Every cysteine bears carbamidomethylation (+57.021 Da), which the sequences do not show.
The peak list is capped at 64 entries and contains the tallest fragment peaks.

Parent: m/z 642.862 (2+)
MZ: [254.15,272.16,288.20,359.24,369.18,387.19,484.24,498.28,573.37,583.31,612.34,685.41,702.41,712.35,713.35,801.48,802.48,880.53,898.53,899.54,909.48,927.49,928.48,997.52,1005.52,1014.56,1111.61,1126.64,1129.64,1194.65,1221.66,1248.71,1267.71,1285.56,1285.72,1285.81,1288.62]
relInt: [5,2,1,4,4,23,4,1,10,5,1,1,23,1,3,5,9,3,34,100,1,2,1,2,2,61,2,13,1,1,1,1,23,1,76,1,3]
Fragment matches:
m/z 254.15: b3-H2O
m/z 272.16: b3
m/z 288.20: y2
m/z 359.24: y3
m/z 369.18: b4-H2O
m/z 387.19: b4
m/z 484.24: b5
m/z 498.28: y8-H2O++
m/z 573.37: y4
m/z 583.31: b6
m/z 702.41: y5
m/z 712.35: b7
m/z 801.48: y6
m/z 880.53: y7-H2O
m/z 898.53: y7
m/z 997.52: b9
m/z 1126.64: y9
Proposed peptide: GTLDPVEK(hib)ALR
Est. probability: 0.90
Elemental formula: C56H97N15O19; Theoretical neutral mass: 1283.7085 Da; Explained intensity: 32%; Bond coverage: 8 of 10; Protein: Heat shock cognate 71 kDa protein (Hspa8, P63017); Organism: Mus musculus; Residues the ladder does not order: G1-T2, L10-R11

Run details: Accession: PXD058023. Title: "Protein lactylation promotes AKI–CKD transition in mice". This sample is of Mus musculus origin. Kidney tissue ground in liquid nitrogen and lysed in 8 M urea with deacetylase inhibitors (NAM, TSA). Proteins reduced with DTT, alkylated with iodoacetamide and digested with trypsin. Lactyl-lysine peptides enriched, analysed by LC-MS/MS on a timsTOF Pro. Experimental condition: material: kidney. The sample was digested using trypsin. Spectrometer: timsTOF Pro. Fragments with a clear isotope pattern were recalculated as singly charged ions.